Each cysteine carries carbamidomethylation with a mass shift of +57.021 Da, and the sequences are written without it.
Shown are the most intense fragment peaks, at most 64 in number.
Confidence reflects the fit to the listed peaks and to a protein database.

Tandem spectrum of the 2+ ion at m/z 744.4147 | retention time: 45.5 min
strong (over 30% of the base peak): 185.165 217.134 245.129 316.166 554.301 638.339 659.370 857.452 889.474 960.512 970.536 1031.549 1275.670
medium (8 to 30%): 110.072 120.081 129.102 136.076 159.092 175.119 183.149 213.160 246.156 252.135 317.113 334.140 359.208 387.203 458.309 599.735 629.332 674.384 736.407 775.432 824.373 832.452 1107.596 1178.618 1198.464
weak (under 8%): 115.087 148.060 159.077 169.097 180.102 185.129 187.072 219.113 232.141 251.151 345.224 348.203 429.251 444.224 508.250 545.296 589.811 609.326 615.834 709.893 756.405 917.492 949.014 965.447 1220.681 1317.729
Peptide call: IVPFAAGGTTDIVAR - 99%
Modifications: none | Molecular formula: C67H110N18O20 | Calculated mass: 1486.8144 Da | Mass error: +0.3 ppm | Intensity explained: 64% | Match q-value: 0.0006 | Cleavage: one end was not made by the enzyme | Stretches of unproven order: I1-V2, T10-D11
Peaks accounted for:
ion	m/z
imm F	120.081
GT internal	159.077
y1	175.119
a2	185.165
b2	213.160
PF-CO internal	217.134
FA internal	219.113
PF internal	245.129
y2	246.156
PFA internal	316.166
y3	345.224
PFAA internal	387.203
PFAAG internal	444.224
y4	458.309
y12++	589.811
y13-H2O++	629.332
y13++	638.339
y6	674.384
y7	775.432
y8	832.452
y9	889.474
y10	960.512
y11	1031.549
y12	1178.618
y13	1275.670

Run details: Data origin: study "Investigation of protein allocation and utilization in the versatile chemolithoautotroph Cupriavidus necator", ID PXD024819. Taxon: Cupriavidus necator H16. Experimental condition: strain: H16 (DSM 428); genome: GCA_000009285.2; material: whole cells; setting: chemostat steady state; medium: minimal medium, ammonium limitation (fructose carbon source); dilution rate: 0.20 per hour. The protein sample was treated with trypsin for digestion. Peptides were fragmented with HCD and the spectra were recorded on Q Exactive HF.